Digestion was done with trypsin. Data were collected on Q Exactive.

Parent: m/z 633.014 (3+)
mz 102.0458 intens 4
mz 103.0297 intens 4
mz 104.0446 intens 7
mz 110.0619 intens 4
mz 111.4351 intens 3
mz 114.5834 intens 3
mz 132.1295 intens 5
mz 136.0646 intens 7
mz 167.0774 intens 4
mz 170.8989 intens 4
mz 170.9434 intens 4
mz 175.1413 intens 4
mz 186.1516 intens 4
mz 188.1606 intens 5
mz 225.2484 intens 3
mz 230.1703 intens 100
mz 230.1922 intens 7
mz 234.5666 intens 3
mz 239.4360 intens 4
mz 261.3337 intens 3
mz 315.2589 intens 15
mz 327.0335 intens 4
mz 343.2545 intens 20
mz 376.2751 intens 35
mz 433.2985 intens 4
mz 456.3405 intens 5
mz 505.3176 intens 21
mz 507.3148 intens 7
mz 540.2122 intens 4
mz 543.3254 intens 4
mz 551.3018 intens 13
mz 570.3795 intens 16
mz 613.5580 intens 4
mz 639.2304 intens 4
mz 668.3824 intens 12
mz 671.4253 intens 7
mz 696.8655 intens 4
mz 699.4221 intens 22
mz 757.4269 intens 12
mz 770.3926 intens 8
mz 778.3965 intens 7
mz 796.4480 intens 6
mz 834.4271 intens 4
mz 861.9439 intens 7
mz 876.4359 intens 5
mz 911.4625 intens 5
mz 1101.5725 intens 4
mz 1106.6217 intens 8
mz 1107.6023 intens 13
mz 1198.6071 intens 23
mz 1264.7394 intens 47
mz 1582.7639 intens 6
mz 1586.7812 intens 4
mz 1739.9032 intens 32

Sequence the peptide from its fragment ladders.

A neutral mass of 1896.020 Da follows from the precursor at m/z 633.014 with charge 3+.

y ions read from the C-terminal end; the starting point is water plus a proton (19.018):
y1 376.2751: +357.2573 = K(+229.16)
y2 505.3176: +129.0425 = E
y3 668.3824: +163.0648 = Y
y4 796.4480: +128.0656 = Q
y5 911.4625: +115.0145 = D
y7 1198.6071: +287.1446 = a gap that fits M + R, or T + W (order open)
The gap from the last y ion to the whole peptide (MH+) is 698.42, which corresponds to a gap, left open

b ions read from the N-terminal end; the starting point is a proton (1.007):
b1 343.2545: +342.2472 = L/I with the terminal +229.16
b2 456.3405: +113.0860 = L/I
b3 570.3795: +114.0390 = N
b4 699.4221: +129.0426 = E
b(n) 1101.5725: +402.1504 = a gap, left open

Putting the steps together: [TMT6plex]-LLNE[gap 287.1446]DQYEK[TMT6plex]. This is not a full sequence. L = Leu or Ile.

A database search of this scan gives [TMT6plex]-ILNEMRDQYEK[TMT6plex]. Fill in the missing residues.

287.1446 = MR (calculated 287.142)
Its calculated mass is 1896.018 Da, and the precursor gives 1896.020.

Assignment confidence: 99%
Labelled peaks: [(230.1703, "intact tag"), (315.2589, "a1"), (343.2545, "b1"), (376.2751, "y1"), (456.3405, "b2"), (505.3176, "y2"), (551.3018, "b7²⁺"), (570.3795, "b3"), (668.3824, "y3"), (671.4253, "a4"), (696.8655, "b9²⁺"), (699.4221, "b4"), (796.4480, "y4"), (911.4625, "y5"), (1101.5725, "b7"), (1198.6071, "y7")]